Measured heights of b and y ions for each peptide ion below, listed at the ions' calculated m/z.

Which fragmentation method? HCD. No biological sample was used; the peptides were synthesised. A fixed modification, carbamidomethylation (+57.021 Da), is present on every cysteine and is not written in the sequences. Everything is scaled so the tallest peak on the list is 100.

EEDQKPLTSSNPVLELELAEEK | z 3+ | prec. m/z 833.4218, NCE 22
834.410, int 100 "b15^2+"
635.350, int 37 "y11^2+"
1073.573, int 32 "y9"
960.488, int 20 "y8"
1269.694, int 17 "y11"
1229.564, int 16 "b11"
831.446, int 14 "y7"
718.362, int 14 "y6"
615.286, int 13 "b11^2+"
713.346, int 13 "b13^2+"
405.198, int 11 "y3"
476.235, int 10 "y4"
663.812, int 10 "b12^2+"
769.888, int 8 "b14^2+"
589.319, int 6 "y5"
890.952, int 5 "b16^2+"
692.372, int 5 "y12^2+"
1172.641, int 5 "y10"
1115.521, int 4 "b10"
955.473, int 4 "b17^2+"
147.113, int 4 "y1"
276.155, int 3 "y2"
1120.586, int 3 "y20^2+"
1047.534, int 3 "b19^2+"
630.273, int 3 "b5"
941.457, int 3 "b8"
1012.015, int 3 "b18^2+"
1028.490, int 2 "b9"
558.264, int 2 "b10^2+"
502.178, int 2 "b4"
537.290, int 2 "y9^2+"
840.410, int 2 "b7"
259.092, int 2 "b2"
779.404, int 2 "y14^2+"
1425.686, int 2 "b13"
1383.737, int 1 "y12"
471.232, int 1 "b8^2+"

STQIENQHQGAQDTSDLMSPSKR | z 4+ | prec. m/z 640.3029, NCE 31
574.331, int 100 "y5"
705.371, int 83 "y6"
487.299, int 68 "y4"
748.022, int 58 "y20^3+"
189.087, int 46 "b2"
710.327, int 31 "y19^3+"
818.455, int 31 "y7"
317.146, int 28 "b3"
1020.514, int 27 "y9"
746.857, int 25 "y14^2+"
667.313, int 24 "y18^3+"
879.415, int 23 "y16^2+"
175.119, int 23 "y1"
933.482, int 22 "y8"
287.669, int 21 "y5^2+"
561.285, int 20 "y10^2+"
618.798, int 16 "y11^2+"
409.731, int 15 "y7^2+"
1121.562, int 14 "y10"
510.761, int 14 "y9^2+"
467.245, int 13 "y8^2+"
810.886, int 12 "y15^2+"
824.391, int 11 "y22^3+"
559.272, int 10 "b5"
1236.589, int 9 "y11"
790.708, int 9 "y21^3+"
682.827, int 8 "y12^2+"
1000.466, int 7 "y18^2+"
1066.491, int 7 "b9"
1064.987, int 7 "y19^2+"
390.246, int 5 "y3"
795.364, int 5 "b22^3+"
769.845, int 5 "b14^2+"
719.321, int 4 "b13^2+"
1036.453, int 4 "b19^2+"
586.613, int 4 "y16^3+"
1999.925, int 4 "y18"

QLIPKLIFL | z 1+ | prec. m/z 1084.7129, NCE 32
730.486, int 100 "y6"
242.150, int 42 "b2"
806.550, int 31 "b7"
693.466, int 30 "b6"
355.234, int 24 "b3"
279.170, int 11 "y2"
843.570, int 9 "y7"
580.382, int 8 "b5"
953.618, int 6 "b8"

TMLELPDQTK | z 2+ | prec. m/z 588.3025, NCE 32
588.299, int 100 "y5"
588.306, int 100 "b5"
233.095, int 78 "b2"
943.509, int 55 "y8"
701.383, int 39 "y6"
830.425, int 34 "y7"
346.180, int 11 "b3"
475.222, int 9 "b4"
376.219, int 8 "y3"
491.246, int 5 "y4"
248.160, int 3 "y2"
351.195, int 2 "y6^2+"
472.258, int 2 "y8^2+"
1074.550, int 1 "y9"
294.653, int 1 "y5^2+"
537.779, int 1 "y9^2+"
1029.492, int 1 "b9"

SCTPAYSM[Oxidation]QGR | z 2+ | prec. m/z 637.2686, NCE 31
925.420, int 100 "y8"
463.213, int 62 "y8^2+"
248.070, int 31 "b2"
757.330, int 30 "y6"
1026.467, int 22 "y9"
594.266, int 20 "y5"
513.737, int 18 "y9^2+"
828.367, int 15 "y7"
349.118, int 15 "b3"
507.234, int 4 "y4"
360.199, int 3 "y3"
232.140, int 3 "y2"
517.208, int 2 "b5"
175.119, int 1 "y1"
379.169, int 1 "y6^2+"
680.271, int 1 "b6"
414.687, int 1 "y7^2+"

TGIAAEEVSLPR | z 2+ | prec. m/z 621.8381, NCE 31
971.504, int 100 "b10"
971.516, int 100 "y9"
900.479, int 78 "y8"
829.441, int 59 "y7"
272.160, int 47 "b3"
700.399, int 37 "y6"
472.288, int 27 "y4"
571.356, int 26 "y5"
343.198, int 14 "b4"
385.256, int 10 "y3"
159.076, int 9 "b2"
414.235, int 6 "b5"
1084.600, int 3 "y10"
175.119, int 3 "y1"
543.277, int 3 "b6"
672.320, int 3 "b7"
1141.621, int 2 "y11"
771.388, int 1 "b8"
415.224, int 1 "y7^2+"
542.803, int 1 "y10^2+"
486.261, int 1 "y9^2+"
450.743, int 1 "y8^2+"
858.420, int 1 "b9"

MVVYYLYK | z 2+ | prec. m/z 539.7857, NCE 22
848.455, int 100 "y6"
231.116, int 54 "b2"
749.387, int 25 "y5"
947.524, int 16 "y7"
330.185, int 8 "b3"
586.324, int 5 "y4"
424.731, int 4 "y6^2+"
310.176, int 3 "y2"
474.265, int 2 "y7^2+"
147.113, int 1 "y1"
423.260, int 1 "y3"
769.395, int 1 "b6"
493.248, int 1 "b4"
656.311, int 1 "b5"
932.459, int 1 "b7"

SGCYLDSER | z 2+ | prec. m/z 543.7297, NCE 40
619.305, int 100 "y5"
391.194, int 85 "y3"
175.119, int 80 "y1"
782.368, int 69 "y6"
305.091, int 64 "b3"
506.221, int 64 "y4"
145.061, int 27 "b2"
942.399, int 8 "y7"
304.162, int 6 "y2"

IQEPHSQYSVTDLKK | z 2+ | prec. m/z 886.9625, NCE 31
701.870, int 100 "y12^2+"
1402.733, int 40 "y12"
242.150, int 37 "b2"
1168.621, int 30 "y10"
653.344, int 28 "y11^2+"
388.292, int 24 "y3"
371.193, int 23 "b3"
1385.633, int 21 "b12"
275.208, int 20 "y2"
766.391, int 17 "y13^2+"
953.530, int 13 "y8"
1498.717, int 12 "b13"
605.304, int 11 "b5"
790.467, int 10 "y7"
604.366, int 10 "y5"
1531.775, int 10 "y13"
147.113, int 9 "y1"
1305.680, int 9 "y11"
1081.589, int 8 "y9"
820.395, int 8 "b7"
983.458, int 7 "b8"
503.319, int 7 "y4"
830.420, int 6 "y14^2+"
692.336, int 5 "b6"
1070.490, int 4 "b9"
813.910, int 4 "b14^2+"
703.435, int 3 "y6"
1270.606, int 3 "b11"
635.807, int 1 "b11^2+"
585.283, int 1 "b10^2+"

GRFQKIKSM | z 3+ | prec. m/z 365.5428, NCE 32
365.185, int 100 "y3"
617.352, int 48 "b5"
214.130, int 40 "b2"
150.058, int 36 "y1"
489.257, int 36 "b4"
361.198, int 29 "b3"
237.090, int 24 "y2"
730.436, int 17 "b6"
429.769, int 10 "b7^2+"
606.364, int 7 "y5"
365.722, int 6 "b6^2+"
478.269, int 5 "y4"

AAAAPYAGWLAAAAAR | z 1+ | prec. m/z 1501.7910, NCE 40
175.119, int 100 "y1"
214.119, int 98 "b3"
285.156, int 56 "b4"
143.081, int 31 "b2"
545.272, int 29 "b6"
388.230, int 26 "y4"
530.305, int 22 "y6"
859.410, int 21 "b9"
673.330, int 21 "b8"
382.208, int 19 "b5"
972.494, int 19 "b10"
459.267, int 19 "y5"
643.389, int 19 "y7"
317.193, int 17 "y3"
1217.643, int 15 "y12"
616.309, int 14 "b7"
886.489, int 14 "y9"
246.156, int 14 "y2"
1043.531, int 12 "b11"
957.526, int 11 "y10"
829.468, int 10 "y8"
1288.680, int 8 "y13"
1120.590, int 4 "y11"
1114.568, int 3 "b12"
1359.717, int 3 "y14"

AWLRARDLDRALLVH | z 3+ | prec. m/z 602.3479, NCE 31
156.077, int 100 "y1"
825.484, int 33 "b14^2+"
435.241, int 21 "b7^2+"
775.949, int 17 "b13^2+"
549.296, int 16 "b9^2+"
255.145, int 7 "y2"
708.452, int 7 "y6"
468.785, int 5 "y8^2+"
936.562, int 5 "y8"
719.407, int 3 "b12^2+"
354.729, int 3 "y6^2+"
371.208, int 2 "b3"
377.727, int 2 "b6^2+"
627.347, int 2 "b10^2+"
368.229, int 2 "y3"
869.474, int 2 "b7"
258.124, int 1 "b2"
754.447, int 1 "b6"
552.350, int 1 "y5"
526.298, int 1 "y9^2+"
527.309, int 1 "b4"
1097.585, int 1 "b9"
1051.589, int 1 "y9"

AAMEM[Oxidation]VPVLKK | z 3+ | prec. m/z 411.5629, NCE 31
584.413, int 100 "y5"
275.208, int 24 "y2"
388.292, int 24 "y3"
143.081, int 21 "b2"
683.481, int 17 "y6"
147.113, int 16 "y1"
830.517, int 15 "y7"
959.559, int 12 "y8"
292.710, int 11 "y5^2+"
545.804, int 10 "y9^2+"
487.360, int 10 "y4"
403.165, int 9 "b4"
480.283, int 8 "y8^2+"
550.200, int 8 "b5"
415.762, int 4 "y7^2+"
581.322, int 4 "y10^2+"
274.122, int 1 "b3"
649.268, int 1 "b6"

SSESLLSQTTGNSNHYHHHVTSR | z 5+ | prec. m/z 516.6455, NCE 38
599.326, int 100 "y5"
462.267, int 85 "y4"
736.385, int 68 "y6"
773.356, int 65 "y13^2+"
363.199, int 55 "y3"
873.444, int 45 "y7"
368.696, int 45 "y6^2+"
175.071, int 43 "b2"
300.167, int 43 "y5^2+"
175.119, int 34 "y1"
437.226, int 33 "y7^2+"
687.824, int 30 "y11^2+"
874.404, int 29 "y15^2+"
515.907, int 29 "y13^3+"
587.287, int 29 "y9^2+"
518.757, int 26 "y8^2+"
549.589, int 22 "y14^3+"
304.114, int 22 "b3"
823.880, int 21 "y14^2+"
391.146, int 20 "b4"
504.230, int 19 "b5"
644.308, int 18 "y10^2+"
744.846, int 17 "y12^2+"
1036.507, int 16 "y8"
583.272, int 14 "y15^3+"
262.151, int 13 "y2"